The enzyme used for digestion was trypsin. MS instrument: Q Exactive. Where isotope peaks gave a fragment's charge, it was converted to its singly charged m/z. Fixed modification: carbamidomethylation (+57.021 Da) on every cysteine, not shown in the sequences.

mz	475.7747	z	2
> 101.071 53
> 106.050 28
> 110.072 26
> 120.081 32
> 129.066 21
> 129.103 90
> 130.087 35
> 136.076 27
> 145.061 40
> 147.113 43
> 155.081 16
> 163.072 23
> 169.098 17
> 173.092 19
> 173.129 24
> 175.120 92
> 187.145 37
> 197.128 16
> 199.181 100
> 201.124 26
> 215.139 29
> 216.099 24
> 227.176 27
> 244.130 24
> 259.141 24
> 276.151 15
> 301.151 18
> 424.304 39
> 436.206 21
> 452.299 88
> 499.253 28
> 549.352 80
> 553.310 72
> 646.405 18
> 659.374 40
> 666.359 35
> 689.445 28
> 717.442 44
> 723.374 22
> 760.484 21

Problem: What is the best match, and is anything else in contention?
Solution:
  RVPVPPAAGS	99%

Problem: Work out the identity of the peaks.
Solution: 452.299 = b4; 549.352 = b5; 717.442 = b7; 145.061 = y2-H2O; 424.304 = a4; 499.253 = y6; 689.445 = a7; 106.050 = y1; 216.099 = y3-H2O; 163.072 = y2; 646.405 = b6

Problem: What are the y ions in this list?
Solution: y1, y2 and y6.

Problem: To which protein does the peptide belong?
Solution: U3 small nucleolar RNA-interacting protein 2 (RRP9, O43818), residues 466 to 475.